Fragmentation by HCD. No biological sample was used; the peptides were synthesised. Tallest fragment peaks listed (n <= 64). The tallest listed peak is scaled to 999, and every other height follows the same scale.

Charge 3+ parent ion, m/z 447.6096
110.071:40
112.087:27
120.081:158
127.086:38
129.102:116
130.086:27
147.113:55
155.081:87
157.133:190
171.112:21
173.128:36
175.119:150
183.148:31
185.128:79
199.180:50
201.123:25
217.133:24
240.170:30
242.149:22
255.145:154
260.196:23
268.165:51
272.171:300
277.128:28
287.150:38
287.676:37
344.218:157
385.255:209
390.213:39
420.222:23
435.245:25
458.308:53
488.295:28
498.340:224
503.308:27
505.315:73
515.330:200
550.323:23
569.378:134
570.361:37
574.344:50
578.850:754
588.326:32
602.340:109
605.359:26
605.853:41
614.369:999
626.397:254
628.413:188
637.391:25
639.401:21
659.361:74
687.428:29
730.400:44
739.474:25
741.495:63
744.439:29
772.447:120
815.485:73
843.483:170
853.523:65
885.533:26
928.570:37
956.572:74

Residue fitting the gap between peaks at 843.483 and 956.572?
They sit 113.089 apart, and that matches leucine or isoleucine (L/I) (residue mass 113.084).

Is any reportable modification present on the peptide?
None to report.

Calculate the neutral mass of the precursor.
It is 1339.807 Da, since (m/z − 1.00728) × 3 gives that value.

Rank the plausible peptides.
LAFRNLGALLPR (confidence 99%)

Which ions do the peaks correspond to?
112.087 → imm. R-NH3
120.081 → imm. F
157.133 → a2
171.112 → internal LG
175.119 → y1
185.128 → b2
242.149 → internal LGA
255.145 → y2-NH3
272.171 → y2
385.255 → y3
488.295 → b4
498.340 → y4
505.315 → y9 2+
569.378 → y5
574.344 → a5
578.850 → y10 2+
602.340 → b5
605.853 → y11-NH3 2+
614.369 → y11 2+
626.397 → y6
739.474 → y7
772.447 → b7
815.485 → a8
843.483 → b8
853.523 → y8
928.570 → a9
956.572 → b9